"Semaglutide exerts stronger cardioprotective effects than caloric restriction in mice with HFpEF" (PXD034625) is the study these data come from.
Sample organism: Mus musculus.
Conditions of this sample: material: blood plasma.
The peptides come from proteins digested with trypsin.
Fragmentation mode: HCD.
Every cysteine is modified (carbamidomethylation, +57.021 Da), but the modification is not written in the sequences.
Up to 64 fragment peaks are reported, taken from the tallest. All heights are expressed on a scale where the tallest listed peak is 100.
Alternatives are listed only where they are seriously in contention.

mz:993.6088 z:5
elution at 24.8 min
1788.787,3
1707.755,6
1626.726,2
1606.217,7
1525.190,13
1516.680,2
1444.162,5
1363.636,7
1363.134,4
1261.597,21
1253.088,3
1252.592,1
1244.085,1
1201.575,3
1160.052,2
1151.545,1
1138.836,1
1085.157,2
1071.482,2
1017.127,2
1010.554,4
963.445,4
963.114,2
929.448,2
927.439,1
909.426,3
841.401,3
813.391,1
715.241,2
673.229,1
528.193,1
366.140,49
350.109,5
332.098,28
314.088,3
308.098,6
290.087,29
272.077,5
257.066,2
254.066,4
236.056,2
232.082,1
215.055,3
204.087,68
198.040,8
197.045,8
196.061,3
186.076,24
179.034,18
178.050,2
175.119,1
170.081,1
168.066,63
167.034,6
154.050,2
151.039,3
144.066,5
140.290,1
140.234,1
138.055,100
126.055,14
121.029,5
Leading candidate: no reliable match
Observed mass: 4963.008 Da